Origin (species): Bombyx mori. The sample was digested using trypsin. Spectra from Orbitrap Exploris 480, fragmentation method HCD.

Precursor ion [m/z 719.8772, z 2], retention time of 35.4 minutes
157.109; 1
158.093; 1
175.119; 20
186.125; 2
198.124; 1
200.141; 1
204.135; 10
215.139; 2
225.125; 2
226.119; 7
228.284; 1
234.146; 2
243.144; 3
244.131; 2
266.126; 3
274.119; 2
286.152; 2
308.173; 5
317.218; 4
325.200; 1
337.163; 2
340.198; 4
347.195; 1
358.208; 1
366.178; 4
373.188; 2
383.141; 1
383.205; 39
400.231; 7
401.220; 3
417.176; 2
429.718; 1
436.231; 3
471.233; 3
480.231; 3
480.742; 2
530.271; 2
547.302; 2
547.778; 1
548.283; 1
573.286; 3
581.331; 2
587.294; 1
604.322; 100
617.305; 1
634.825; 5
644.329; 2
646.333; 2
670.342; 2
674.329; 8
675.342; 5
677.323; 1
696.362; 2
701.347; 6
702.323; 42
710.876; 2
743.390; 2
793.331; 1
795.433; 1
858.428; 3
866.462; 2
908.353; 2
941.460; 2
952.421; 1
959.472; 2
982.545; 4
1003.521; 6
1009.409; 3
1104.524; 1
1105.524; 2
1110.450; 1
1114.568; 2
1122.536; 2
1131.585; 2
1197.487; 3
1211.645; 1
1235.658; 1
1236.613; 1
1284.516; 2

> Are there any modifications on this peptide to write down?
No reportable modification.

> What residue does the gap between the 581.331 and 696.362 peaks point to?
The gap comes to 115.031. The residue that fits is aspartate (D), residue mass 115.027.

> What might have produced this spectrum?
VAHQHAVDTYLGK [confident, 99%]

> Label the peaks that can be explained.
y2	204.135
y3	317.218
y5	581.331
y6	696.362
y7	795.433
y8	866.462
y9	1003.521
y10	1131.585
y11++	634.825
y12++	670.342
b3	308.173
b4	436.231
b5	573.286
b6	644.329
b7	743.390
b8	858.428
b8++	429.718
b9	959.472
b10	1122.536
y2-H2O	186.125
y10-NH3	1114.568
b9-H2O	941.460
b9-H2O++	471.233
b10-H2O	1104.524
b10-NH3	1105.524
prec-H2O++	710.876

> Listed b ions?
b3, b4, b5, b6, b7, b8, b9 and b10.

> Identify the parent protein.
Uncharacterized protein (A0A8R1WG29), residues 200 to 212; number of other genes with the same peptide: 1.

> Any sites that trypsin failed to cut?
Missed sites: 0.

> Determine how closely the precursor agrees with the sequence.
Calculated m/z: 719.8755; error: +2.4 ppm.